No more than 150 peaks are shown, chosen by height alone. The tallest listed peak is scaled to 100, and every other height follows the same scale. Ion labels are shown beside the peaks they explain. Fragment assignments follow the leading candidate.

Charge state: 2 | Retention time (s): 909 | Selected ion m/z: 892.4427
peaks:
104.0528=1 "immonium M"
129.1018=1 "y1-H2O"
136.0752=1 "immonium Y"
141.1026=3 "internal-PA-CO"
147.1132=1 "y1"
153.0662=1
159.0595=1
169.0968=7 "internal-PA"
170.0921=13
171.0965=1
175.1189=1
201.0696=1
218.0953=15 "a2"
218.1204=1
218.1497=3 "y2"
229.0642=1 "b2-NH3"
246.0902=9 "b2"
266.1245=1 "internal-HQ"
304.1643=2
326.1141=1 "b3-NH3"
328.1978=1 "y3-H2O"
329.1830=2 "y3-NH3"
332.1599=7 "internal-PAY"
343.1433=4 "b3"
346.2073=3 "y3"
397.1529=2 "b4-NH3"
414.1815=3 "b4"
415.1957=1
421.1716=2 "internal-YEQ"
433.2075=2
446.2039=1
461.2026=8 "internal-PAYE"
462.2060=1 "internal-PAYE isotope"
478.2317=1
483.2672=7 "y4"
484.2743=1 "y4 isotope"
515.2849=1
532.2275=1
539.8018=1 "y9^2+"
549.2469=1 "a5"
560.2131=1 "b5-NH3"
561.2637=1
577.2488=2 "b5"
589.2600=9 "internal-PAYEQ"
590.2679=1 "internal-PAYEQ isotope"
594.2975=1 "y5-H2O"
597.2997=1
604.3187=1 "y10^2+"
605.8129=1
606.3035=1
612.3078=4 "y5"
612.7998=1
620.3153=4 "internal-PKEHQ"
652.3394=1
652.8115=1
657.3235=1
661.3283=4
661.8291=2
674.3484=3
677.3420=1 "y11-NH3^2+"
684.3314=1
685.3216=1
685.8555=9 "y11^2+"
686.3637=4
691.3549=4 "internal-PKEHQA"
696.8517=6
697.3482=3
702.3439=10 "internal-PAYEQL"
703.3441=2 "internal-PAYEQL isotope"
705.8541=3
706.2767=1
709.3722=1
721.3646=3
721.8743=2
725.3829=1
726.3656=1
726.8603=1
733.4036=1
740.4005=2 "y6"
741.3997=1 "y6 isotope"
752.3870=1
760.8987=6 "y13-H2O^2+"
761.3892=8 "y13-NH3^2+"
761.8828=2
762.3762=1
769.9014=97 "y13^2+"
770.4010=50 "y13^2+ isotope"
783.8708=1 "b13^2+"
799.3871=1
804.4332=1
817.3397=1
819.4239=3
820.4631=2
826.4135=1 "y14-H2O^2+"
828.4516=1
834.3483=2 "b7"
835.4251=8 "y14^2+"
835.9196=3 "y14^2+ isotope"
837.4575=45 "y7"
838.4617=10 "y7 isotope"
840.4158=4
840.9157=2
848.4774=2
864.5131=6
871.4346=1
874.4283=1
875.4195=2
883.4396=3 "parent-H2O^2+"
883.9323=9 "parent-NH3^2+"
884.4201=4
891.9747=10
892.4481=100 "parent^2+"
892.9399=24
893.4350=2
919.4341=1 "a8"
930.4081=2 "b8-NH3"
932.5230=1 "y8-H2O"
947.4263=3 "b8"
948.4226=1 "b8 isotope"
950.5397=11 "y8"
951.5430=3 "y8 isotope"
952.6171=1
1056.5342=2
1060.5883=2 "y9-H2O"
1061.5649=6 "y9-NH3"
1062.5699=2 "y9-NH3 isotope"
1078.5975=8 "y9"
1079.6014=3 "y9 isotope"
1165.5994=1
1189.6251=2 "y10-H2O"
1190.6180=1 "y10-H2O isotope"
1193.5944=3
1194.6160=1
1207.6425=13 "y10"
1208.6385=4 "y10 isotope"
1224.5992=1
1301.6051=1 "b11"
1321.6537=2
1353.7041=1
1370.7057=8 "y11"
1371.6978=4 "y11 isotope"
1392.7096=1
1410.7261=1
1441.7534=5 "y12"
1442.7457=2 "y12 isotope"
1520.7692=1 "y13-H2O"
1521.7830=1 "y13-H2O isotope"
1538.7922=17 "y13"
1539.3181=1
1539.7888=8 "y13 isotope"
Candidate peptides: {"NMPAYEQLPKEHQAK": "confident"}
Modifications: none
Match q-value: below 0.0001
Protein's organism: Akkermansia muciniphila

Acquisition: Derived from Akkermansia muciniphila ATCC BAA-835. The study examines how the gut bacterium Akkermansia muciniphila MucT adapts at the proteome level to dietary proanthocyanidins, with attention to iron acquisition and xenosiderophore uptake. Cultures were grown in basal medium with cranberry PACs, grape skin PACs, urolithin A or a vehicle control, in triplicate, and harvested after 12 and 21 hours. The sample: strain: MucT (ATCC BAA-835); material: cells; medium: basal medium; treatment: vehicle control; time: 21 h. Proteins were subjected to digestion with trypsin. Run on Orbitrap Exploris 480, fragmented with HCD.